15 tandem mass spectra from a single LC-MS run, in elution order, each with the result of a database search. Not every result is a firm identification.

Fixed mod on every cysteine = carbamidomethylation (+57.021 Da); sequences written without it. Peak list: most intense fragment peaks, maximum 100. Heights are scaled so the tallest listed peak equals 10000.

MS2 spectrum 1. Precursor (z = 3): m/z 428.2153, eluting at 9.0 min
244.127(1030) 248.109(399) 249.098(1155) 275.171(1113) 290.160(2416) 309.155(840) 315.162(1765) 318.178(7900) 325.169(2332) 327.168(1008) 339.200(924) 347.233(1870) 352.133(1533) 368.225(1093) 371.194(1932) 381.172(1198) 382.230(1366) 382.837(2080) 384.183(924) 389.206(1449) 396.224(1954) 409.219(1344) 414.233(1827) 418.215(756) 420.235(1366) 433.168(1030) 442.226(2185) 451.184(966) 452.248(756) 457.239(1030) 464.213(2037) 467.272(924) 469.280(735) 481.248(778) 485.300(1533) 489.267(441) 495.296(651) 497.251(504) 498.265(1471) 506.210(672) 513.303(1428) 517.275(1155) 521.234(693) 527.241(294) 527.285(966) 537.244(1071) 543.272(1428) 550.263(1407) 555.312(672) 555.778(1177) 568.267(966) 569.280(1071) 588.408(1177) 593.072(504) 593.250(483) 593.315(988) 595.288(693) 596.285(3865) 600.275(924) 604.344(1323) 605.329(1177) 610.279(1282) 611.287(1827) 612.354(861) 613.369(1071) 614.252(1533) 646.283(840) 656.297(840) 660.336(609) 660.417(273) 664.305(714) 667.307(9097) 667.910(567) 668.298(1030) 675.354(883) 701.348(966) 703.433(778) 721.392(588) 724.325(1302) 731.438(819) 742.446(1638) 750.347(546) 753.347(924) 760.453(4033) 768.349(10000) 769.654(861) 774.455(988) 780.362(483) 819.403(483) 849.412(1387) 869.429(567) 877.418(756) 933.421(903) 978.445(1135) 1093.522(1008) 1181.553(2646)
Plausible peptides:
1. TADKVTGEYNGK	almost certain
Calculated monoisotopic mass: 1281.6201 Da
Share of listed intensity explained: 29%
Backbone bonds with an ion: 7 of 11
From protein: Colicin import membrane protein (Fjoh_0540, A5FMK2)
Assignments:
ion	m/z
y3	318.178
y4	481.248
y5	610.279
y6	667.307
y7	768.349
y9^2	498.265
y10^2	555.778
y4-NH3	464.213
y7-H2O	750.347
y8-H2O	849.412
y10-NH3	1093.522
int(ADKV)	414.233
int(TGEY)	451.184

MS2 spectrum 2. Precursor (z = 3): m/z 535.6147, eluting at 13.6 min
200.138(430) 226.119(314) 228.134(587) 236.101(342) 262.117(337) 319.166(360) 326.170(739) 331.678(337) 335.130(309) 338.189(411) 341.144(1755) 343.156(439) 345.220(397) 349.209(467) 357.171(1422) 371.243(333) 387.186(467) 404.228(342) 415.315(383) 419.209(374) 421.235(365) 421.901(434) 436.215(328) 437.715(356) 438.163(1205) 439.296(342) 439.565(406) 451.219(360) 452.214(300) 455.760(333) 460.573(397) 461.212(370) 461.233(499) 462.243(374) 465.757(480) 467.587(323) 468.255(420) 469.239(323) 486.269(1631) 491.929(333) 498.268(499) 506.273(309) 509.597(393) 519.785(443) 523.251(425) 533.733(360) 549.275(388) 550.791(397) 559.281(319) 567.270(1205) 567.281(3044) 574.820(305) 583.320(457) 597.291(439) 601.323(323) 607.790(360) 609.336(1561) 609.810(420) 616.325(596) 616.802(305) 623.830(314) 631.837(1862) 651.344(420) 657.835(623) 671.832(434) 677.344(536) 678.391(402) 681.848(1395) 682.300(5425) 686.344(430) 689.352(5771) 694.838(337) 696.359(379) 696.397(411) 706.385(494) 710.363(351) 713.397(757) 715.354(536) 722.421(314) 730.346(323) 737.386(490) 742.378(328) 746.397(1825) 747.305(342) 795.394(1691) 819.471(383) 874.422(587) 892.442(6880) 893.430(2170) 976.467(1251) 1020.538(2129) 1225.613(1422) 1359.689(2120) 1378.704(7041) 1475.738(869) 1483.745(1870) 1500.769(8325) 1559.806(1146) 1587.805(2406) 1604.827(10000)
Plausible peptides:
1. NIDNKKPIDYQEK	almost certain
Calculated monoisotopic mass: 1603.8206 Da
Share of listed intensity explained: 44%
Backbone bonds with an ion: 9 of 12
From protein: Putative MetA-pathway of phenol degradation (SAMN05444388_105168, A0A1M5NYD2)
Assignments:
ion	m/z
y4	567.281
y5	682.300
y6	795.394
y7	892.442
y8	1020.538
y9^2	574.820
y10^2	631.837
y11^2	689.352
b2	228.134
b3	343.156
b6	713.397
b9^2	519.785
b10^2	601.323
y3-NH3	387.186
y4-H2O	549.275
y7-H2O	874.422
y7-H2O^2	437.715
y11-H2O	1359.689
y12-NH3^2	737.386
b6-NH3	696.359
a2	200.138
precursor	1604.827
int(PID)	326.170
int(NKK)	371.243
int(DNKK)	486.269

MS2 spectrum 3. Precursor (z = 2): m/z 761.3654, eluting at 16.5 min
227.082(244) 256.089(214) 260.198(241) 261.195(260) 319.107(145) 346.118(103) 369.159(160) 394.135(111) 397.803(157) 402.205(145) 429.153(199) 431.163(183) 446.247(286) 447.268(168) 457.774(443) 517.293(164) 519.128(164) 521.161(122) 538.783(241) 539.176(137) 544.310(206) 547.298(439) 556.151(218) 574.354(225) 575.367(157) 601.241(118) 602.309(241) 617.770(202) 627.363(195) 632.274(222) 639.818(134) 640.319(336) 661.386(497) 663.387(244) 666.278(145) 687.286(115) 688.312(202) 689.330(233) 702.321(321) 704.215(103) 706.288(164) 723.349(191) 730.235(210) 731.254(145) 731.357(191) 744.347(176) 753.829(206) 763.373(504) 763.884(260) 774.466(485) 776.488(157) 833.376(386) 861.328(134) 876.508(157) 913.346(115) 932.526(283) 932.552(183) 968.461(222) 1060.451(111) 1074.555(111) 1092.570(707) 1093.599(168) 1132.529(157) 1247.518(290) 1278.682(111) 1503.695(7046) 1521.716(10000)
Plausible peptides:
1. QDGECGTLSKGELK	highly likely
Calculated monoisotopic mass: 1520.7141 Da
Share of listed intensity explained: 44%
Backbone bonds with an ion: 8 of 13
From protein: Filaggrin-2 (FLG2, Q5D862)
Assignments:
ion	m/z
y2	260.198
y5	574.354
y6	661.386
y7	774.466
y9	932.552
y10	1092.570
y12^2	639.818
b8	861.328
b13^2	688.312
y9-H2O^2	457.774
y10-H2O	1074.555
y11-H2O^2	602.309
b7-H2O	730.235
precursor	1521.716

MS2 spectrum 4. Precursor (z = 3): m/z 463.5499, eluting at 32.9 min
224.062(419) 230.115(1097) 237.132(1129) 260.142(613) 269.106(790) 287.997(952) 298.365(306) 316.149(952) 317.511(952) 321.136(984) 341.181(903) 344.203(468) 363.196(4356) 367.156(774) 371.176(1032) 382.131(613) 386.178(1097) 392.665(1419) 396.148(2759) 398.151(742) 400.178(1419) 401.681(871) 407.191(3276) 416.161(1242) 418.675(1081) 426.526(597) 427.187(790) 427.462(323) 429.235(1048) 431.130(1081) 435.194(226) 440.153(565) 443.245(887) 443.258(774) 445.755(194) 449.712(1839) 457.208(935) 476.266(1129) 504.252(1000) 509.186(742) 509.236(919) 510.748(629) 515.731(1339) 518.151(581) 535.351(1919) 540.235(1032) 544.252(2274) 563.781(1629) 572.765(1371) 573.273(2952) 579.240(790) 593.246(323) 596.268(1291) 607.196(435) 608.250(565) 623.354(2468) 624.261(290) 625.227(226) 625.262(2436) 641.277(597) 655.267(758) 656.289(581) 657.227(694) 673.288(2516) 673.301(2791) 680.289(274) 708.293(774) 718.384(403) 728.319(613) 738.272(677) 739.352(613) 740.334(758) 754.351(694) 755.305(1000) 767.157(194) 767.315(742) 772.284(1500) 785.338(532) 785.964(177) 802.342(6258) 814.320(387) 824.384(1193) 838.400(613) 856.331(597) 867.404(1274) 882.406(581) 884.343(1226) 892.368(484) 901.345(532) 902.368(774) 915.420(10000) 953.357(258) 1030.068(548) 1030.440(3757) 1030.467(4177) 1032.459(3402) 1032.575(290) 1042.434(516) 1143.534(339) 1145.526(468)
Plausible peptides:
1. ASSLDLEEHMEK	almost certain
Calculated monoisotopic mass: 1387.6289 Da
Share of listed intensity explained: 33%
Backbone bonds with an ion: 7 of 11
From protein: Regulator of cell morphogenesis and NO signaling (SAMN05444388_11232, A0A1M6ZMF3)
Assignments:
ion	m/z
y3	407.191
y4	544.252
y5	673.301
y6	802.342
y6^2	401.681
y7	915.420
y8	1030.440
y8^2	515.731
y9	1143.534
y6-H2O^2	392.665
b4-H2O	341.181
int(SLD)	316.149
int(EEH)	396.148
int(EHM)	398.151
int(SLDL)	429.235
int(LEEH)	509.236

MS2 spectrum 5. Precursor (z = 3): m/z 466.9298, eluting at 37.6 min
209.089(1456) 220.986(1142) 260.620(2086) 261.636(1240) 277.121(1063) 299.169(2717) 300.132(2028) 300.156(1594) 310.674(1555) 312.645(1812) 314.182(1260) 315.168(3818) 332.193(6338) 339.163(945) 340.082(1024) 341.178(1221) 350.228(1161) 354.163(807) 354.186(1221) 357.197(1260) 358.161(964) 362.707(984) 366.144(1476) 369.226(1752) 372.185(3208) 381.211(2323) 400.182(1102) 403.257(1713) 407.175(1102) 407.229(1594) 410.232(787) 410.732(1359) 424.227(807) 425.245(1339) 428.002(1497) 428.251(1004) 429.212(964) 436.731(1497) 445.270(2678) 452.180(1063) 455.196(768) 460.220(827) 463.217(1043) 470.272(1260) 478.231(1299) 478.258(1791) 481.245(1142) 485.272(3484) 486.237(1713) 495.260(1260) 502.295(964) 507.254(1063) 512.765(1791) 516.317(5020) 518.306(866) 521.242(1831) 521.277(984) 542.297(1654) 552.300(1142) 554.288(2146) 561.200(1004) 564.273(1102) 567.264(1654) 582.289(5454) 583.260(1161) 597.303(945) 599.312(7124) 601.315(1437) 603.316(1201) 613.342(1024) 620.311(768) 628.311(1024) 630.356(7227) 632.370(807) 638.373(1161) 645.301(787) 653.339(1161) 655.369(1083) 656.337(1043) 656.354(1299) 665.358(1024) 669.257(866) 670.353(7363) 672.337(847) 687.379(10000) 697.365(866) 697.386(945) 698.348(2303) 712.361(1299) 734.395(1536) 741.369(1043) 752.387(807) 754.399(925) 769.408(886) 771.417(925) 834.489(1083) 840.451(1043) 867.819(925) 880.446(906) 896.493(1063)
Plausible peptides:
1. NKEINLGNALQGK	almost certain
Calculated monoisotopic mass: 1397.7627 Da
Share of listed intensity explained: 41%
Backbone bonds with an ion: 8 of 12
Assignments:
ion	m/z
y3	332.193
y4	445.270
y5	516.317
y6	630.356
y7	687.379
b3	372.185
b4	485.272
b5	599.312
b5^2	300.156
b7	769.408
y3-H2O	314.182
y3-NH3	315.168
y4-NH3	428.251
y6-NH3	613.342
y7-NH3	670.353
b5-NH3	582.289
b7-NH3	752.387
int(NAL)	299.169

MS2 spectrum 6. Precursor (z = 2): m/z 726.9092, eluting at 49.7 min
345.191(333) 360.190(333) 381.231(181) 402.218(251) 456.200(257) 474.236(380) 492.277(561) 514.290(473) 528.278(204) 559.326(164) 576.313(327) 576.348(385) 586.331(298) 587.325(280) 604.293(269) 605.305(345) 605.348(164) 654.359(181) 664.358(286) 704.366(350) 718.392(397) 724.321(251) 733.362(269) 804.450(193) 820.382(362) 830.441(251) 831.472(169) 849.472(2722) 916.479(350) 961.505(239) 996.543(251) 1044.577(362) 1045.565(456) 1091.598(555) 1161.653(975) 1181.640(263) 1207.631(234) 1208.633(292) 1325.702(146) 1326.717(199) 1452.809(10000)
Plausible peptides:
1. KYALQPEITYVK	highly likely
Calculated monoisotopic mass: 1451.8024 Da
Share of listed intensity explained: 67%
Backbone bonds with an ion: 5 of 11
From protein: Outer membrane insertion C-terminal signal (SAMN05444388_101865, A0A1M5HI02)
Assignments:
ion	m/z
y7	849.472
y10	1161.653
b7	830.441
b9	1044.577
b10	1207.631
y4-H2O	492.277
b3-H2O	345.191
b5-H2O	586.331
b5-NH3	587.325
precursor-NH3^2	718.392
precursor	1452.809
b10+i	1208.633

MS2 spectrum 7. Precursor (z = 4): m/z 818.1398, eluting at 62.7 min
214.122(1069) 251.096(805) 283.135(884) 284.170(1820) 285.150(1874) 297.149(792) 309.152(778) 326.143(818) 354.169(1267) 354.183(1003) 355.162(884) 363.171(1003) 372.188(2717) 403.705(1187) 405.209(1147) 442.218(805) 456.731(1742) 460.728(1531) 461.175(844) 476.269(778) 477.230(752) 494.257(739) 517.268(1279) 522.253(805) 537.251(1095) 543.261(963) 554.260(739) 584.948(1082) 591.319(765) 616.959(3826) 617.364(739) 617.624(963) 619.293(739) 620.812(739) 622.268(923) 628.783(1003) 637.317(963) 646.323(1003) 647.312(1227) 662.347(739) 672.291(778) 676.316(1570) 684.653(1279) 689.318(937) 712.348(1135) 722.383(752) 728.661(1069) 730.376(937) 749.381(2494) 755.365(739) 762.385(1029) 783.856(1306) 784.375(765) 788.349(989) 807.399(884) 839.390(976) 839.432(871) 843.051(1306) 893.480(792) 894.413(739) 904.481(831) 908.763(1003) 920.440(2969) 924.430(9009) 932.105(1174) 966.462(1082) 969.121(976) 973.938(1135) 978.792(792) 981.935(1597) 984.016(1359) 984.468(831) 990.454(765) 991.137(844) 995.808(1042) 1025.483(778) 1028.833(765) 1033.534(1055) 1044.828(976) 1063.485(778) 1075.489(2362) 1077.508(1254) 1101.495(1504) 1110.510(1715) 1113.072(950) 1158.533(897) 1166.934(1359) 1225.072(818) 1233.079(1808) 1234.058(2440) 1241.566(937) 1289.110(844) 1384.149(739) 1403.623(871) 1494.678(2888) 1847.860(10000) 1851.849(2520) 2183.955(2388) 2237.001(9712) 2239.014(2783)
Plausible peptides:
1. NAVSASYLNISTSNPGQAPMHYGYVEYAHK	highly likely
Calculated monoisotopic mass: 3268.5248 Da
Share of listed intensity explained: 37%
Backbone bonds with an ion: 12 of 29
From protein: YaiO beta-barrel domain-containing protein (Fjoh_3923, A5FCY8)
Assignments:
ion	m/z
y2	284.170
y5	647.312
y8	966.462
y12	1494.678
y16	1847.860
y16^2	924.430
y19^2	1075.489
y20	2237.001
y23^2	1289.110
y27^3	995.808
y28^3	1028.833
b3	285.150
b4	372.188
b9	920.440
b10	1033.534
y20-NH3^2	1110.510
b4-H2O	354.183
b4-NH3	355.162

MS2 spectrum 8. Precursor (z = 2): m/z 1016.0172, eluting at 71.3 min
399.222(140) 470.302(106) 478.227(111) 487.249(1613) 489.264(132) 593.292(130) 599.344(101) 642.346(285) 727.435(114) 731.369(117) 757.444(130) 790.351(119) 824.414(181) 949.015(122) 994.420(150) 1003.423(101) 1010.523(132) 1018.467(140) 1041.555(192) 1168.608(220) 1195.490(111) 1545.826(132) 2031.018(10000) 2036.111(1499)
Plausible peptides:
1. GVLDISGIHEFNYVPNEK	about even
Assignments:
ion	m/z
y4	487.249
b7	642.346
b11	1168.608
y6-H2O	731.369
precursor	2031.018

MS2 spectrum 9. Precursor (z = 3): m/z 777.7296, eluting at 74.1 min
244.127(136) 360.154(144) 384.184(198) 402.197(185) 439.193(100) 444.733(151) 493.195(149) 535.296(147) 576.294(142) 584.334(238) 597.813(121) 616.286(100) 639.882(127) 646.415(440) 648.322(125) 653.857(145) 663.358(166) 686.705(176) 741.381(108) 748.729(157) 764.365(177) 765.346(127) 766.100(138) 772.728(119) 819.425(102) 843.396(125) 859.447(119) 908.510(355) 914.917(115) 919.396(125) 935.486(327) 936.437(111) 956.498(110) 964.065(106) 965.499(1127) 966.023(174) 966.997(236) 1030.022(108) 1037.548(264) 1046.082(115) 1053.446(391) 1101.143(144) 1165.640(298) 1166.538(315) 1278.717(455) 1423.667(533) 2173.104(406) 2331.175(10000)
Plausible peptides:
1. SADKPDFYEIKEFDSVISLK	highly likely
Calculated monoisotopic mass: 2330.1682 Da
Share of listed intensity explained: 79%
Backbone bonds with an ion: 9 of 19
From protein: Phosphoribosylformylglycinamidine synthase (purL, A0A1J7BM76)
Assignments:
ion	m/z
y6	646.415
y8	908.510
y9	1037.548
y10	1165.640
y11	1278.717
y14^2	859.447
y16^2	965.499
y18	2173.104
b4	402.197
b9	1053.446
b10	1166.538
b12	1423.667
b14^2	843.396
b16^2	936.437
y16-H2O^2	956.498
b4-H2O	384.184
precursor	2331.175
int(PDF)	360.154
int(PDFYEI)	765.346

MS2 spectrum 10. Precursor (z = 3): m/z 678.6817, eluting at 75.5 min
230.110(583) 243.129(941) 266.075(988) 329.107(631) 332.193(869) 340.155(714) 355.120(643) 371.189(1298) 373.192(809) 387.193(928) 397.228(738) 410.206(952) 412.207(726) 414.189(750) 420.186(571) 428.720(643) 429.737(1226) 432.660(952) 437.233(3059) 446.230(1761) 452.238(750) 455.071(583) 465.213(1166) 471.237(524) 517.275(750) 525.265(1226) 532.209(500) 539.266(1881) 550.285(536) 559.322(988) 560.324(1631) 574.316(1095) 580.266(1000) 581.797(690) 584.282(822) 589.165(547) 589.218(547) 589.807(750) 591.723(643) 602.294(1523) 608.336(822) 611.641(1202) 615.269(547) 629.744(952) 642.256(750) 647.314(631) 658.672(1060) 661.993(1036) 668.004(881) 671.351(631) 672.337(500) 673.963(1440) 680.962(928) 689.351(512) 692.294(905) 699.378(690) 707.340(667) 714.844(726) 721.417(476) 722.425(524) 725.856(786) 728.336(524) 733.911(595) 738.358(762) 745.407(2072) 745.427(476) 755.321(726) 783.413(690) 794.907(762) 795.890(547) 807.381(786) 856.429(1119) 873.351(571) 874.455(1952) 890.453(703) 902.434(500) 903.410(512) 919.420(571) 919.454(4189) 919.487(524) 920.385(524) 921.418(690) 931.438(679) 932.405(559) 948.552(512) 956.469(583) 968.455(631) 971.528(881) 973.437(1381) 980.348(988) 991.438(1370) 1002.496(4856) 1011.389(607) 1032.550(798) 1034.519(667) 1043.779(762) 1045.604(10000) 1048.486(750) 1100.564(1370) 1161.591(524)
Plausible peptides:
1. LKADNFTEIEQWLNGQK	almost certain
Calculated monoisotopic mass: 2033.0218 Da
Share of listed intensity explained: 27%
Backbone bonds with an ion: 8 of 16
Assignments:
ion	m/z
y3	332.193
y4	446.230
y5	559.322
y6	745.407
y7^2	437.233
y8	1002.496
b6	689.351
b8	919.454
b9	1032.550
b10	1161.591
b12^2	738.358
b13^2	794.907
y7-NH3	856.429
y7-NH3^2	428.720
b5-NH3	525.265
b6-H2O	671.351
b6-NH3	672.337
b7-NH3^2	387.193
b8-NH3	902.434
int(WLNG)	471.237

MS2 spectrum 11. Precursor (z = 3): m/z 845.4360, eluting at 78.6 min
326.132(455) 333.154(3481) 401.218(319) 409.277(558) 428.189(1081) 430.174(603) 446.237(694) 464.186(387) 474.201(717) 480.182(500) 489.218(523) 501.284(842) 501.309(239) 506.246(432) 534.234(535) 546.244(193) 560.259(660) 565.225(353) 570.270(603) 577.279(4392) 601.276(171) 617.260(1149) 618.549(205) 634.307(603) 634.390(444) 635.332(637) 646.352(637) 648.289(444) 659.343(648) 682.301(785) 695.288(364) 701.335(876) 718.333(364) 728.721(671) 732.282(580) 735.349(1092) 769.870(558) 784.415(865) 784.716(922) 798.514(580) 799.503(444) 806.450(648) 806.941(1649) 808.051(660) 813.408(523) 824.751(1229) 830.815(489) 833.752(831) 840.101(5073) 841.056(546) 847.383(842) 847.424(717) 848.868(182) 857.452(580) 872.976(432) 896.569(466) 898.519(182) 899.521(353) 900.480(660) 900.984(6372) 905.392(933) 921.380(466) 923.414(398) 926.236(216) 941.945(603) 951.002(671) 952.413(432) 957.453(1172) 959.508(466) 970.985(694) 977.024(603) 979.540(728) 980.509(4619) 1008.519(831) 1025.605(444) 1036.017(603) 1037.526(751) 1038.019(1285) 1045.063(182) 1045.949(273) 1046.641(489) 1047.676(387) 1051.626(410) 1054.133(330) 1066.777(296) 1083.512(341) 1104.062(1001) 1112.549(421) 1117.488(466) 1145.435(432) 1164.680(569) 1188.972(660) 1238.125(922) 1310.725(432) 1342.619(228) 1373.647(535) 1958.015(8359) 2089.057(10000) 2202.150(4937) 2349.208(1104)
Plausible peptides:
1. ANFLMGTGMPGFDGIKPVVGAIEGR	highly likely
Calculated monoisotopic mass: 2533.2821 Da
Share of listed intensity explained: 42%
Backbone bonds with an ion: 9 of 24
From protein: Beta-glucosidase (SAMN05444388_104193, A0A1M5MJ24)
Assignments:
ion	m/z
y10	1025.605
y13	1310.725
y16^2	806.450
y18^2	900.480
y19^2	951.002
y20	1958.015
y21	2089.057
y22	2202.150
y23	2349.208
b3	333.154
b4	446.237
b5	577.279
b6	634.307
b7	735.349
b9	923.414
y20-NH3^2	970.985
y21-H2O^2	1036.017
b5-NH3	560.259
b7-NH3	718.333
b9-H2O	905.392
int(PGFDG)	474.201
int(NFLM)	506.246

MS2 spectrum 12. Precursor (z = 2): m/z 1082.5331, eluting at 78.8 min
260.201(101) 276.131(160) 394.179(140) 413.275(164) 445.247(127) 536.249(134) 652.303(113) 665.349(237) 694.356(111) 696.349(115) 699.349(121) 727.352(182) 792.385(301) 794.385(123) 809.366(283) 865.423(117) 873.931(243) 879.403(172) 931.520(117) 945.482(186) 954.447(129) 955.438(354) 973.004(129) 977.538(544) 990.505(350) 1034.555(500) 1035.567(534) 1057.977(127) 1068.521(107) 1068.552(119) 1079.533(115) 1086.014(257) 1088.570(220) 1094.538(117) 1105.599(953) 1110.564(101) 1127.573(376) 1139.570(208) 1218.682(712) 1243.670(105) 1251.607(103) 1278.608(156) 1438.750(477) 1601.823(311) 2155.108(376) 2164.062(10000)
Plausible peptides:
1. GAFAAYLDIDHPDIEEFLK	highly likely
Calculated monoisotopic mass: 2163.0524 Da
Share of listed intensity explained: 58%
Backbone bonds with an ion: 8 of 18
From protein: Ribonucleoside-diphosphate reductase, alpha chain (BKM63_19655, A0A1J7BNB6)
Assignments:
ion	m/z
y2	260.201
y5	665.349
y8	990.505
y9	1127.573
y14^2	873.931
b3	276.131
b7	694.356
b16^2	879.403
y12-NH3^2	727.352
y14-NH3^2	865.423
precursor	2164.062

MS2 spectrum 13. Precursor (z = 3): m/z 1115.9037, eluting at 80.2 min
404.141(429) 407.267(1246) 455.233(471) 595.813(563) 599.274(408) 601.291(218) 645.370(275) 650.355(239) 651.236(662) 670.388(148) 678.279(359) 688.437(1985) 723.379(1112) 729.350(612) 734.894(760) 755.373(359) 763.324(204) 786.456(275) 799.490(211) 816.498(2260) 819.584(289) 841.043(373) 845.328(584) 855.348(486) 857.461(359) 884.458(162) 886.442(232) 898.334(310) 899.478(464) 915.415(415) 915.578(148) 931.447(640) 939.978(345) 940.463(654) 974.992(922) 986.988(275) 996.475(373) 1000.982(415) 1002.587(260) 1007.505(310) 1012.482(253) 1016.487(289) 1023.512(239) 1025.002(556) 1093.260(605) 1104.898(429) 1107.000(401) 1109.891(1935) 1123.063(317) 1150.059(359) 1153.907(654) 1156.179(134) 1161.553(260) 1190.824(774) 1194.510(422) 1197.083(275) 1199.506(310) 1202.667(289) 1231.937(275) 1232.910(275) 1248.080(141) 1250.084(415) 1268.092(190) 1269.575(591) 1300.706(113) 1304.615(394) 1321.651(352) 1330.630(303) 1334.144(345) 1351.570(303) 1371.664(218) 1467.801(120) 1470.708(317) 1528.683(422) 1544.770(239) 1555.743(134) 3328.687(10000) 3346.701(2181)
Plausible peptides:
1. IPFENPSVSLITYSDNTYSNTSVQPAIFLK	highly likely
Calculated monoisotopic mass: 3344.6816 Da
Share of listed intensity explained: 19%
Backbone bonds with an ion: 8 of 29
From protein: non-specific protein-tyrosine kinase (wzc, A5FN22)
Assignments:
ion	m/z
y3	407.267
y6	688.437
y7	816.498
y8	915.578
y9	1002.587
y13	1467.801
b5	601.291
b8	884.458
y20-NH3^2	1123.063
precursor-H2O^3	1109.891

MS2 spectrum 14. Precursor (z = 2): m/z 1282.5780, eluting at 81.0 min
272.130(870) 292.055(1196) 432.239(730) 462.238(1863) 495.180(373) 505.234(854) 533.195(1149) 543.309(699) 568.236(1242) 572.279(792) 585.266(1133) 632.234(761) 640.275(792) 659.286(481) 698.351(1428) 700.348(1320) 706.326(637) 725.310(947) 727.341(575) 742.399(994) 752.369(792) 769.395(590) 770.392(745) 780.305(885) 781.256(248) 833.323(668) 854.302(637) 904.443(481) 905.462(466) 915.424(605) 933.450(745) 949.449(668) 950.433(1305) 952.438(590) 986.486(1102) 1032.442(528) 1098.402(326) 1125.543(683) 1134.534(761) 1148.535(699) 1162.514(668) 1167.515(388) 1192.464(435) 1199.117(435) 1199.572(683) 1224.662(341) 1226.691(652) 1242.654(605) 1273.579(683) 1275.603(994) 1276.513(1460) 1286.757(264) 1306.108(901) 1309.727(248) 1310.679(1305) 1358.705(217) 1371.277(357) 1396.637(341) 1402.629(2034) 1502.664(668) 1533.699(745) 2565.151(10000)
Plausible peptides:
1. NNNLELAYETFSSMPQDFWEK with an M+1 precursor	highly likely
Calculated monoisotopic mass: 2562.1373 Da
Share of listed intensity explained: 21%
Backbone bonds with an ion: 7 of 20
Assignments:
ion	m/z
y3	462.238
y7	949.449
y9	1167.515
y12	1502.664
b5	585.266
b6	698.351
b7	769.395
b12	1396.637
y5-H2O	706.326
b5-NH3	568.236
b7-NH3	752.369
b8-NH3	915.424
precursor-NH3^2	1273.579
b7+i	770.392

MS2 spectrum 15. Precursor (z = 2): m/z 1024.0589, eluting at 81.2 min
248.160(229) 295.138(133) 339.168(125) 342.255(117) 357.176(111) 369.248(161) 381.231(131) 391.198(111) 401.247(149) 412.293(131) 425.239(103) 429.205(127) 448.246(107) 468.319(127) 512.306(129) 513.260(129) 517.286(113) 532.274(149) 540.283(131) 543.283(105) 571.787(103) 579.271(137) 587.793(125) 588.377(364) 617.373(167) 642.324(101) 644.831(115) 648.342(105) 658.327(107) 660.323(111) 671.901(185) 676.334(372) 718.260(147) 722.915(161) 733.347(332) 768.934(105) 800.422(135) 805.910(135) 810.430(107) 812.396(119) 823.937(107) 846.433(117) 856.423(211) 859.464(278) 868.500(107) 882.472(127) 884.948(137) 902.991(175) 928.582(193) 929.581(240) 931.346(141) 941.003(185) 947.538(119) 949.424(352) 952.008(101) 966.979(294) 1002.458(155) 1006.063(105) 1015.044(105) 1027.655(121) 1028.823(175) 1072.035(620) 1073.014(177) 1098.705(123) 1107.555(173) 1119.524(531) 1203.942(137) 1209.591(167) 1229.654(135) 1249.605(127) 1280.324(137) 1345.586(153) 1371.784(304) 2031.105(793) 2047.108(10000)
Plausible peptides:
1. GPASSLYGSEAVGGLINIITK	highly likely
Calculated monoisotopic mass: 2046.0997 Da
Share of listed intensity explained: 61%
Backbone bonds with an ion: 8 of 20
Assignments:
ion	m/z
y2	248.160
y5	588.377
y9	928.582
y10	1027.655
y11	1098.705
y14	1371.784
b6	513.260
b7	676.334
b8	733.347
b10	949.424
b12	1119.524
y17-NH3^2	859.464
y18-NH3^2	902.991
b4-H2O	295.138
b7-H2O	658.327
b11-H2O	1002.458
precursor-H2O^2	1015.044
precursor	2047.108

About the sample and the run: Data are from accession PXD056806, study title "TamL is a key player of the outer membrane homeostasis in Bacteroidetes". The biological source of the sample is Flavobacterium johnsoniae. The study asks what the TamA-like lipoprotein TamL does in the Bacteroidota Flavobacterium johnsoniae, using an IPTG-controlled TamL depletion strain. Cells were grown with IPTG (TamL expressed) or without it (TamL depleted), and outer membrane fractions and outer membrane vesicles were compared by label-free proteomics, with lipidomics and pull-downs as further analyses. Sample details: medium: CYE medium. Digest: trypsin. MS/MS acquired on timsTOF Pro.